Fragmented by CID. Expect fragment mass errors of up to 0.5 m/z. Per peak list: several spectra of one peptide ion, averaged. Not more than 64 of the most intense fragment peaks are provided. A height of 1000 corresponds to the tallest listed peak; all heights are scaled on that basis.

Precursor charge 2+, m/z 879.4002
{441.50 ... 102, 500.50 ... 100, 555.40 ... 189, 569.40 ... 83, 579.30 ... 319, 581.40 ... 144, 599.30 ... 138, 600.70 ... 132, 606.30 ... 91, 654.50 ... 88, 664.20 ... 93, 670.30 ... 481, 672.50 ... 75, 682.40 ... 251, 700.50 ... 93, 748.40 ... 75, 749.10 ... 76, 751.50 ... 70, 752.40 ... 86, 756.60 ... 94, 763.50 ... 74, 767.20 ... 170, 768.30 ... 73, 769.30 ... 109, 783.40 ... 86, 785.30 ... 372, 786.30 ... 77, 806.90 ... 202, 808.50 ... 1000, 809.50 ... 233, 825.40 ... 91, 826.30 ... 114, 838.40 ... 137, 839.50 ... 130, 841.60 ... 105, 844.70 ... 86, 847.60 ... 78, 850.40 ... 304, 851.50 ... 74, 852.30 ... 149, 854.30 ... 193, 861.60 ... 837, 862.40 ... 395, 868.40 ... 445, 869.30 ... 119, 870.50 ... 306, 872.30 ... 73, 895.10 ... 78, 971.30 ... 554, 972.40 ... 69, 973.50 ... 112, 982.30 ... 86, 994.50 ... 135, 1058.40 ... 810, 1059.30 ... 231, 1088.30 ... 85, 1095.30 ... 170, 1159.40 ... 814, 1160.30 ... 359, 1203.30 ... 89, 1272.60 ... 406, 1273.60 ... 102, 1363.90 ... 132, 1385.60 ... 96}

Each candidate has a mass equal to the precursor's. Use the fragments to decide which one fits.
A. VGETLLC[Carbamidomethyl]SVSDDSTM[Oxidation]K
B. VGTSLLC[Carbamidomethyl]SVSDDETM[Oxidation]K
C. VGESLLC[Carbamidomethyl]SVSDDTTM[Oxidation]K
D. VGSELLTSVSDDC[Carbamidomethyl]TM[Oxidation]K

The answer is VGSELLTSVSDDC[Carbamidomethyl]TM[Oxidation]K, option D. Totals of matched b and y ions: 2 for A, 2 for B, 6 for C and 15 for D.

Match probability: 99%
Fragment assignments: 581.40: b6-18, 599.30: b6, 670.30: y5, 672.50: a7, 682.40: b7-18, 700.50: b7, 785.30: y6, 786.30: y6 13C, 854.30: y7-18, 868.40: b9-18, 869.30: b9-18 13C, 870.50: p-18(2+), 872.30: y7, 971.30: y8, 972.40: y8 13C, 973.50: b10, 1058.40: y9, 1059.30: y9 13C, 1159.40: y10, 1160.30: y10 13C, 1272.60: y11, 1273.60: y11 13C, 1385.60: y12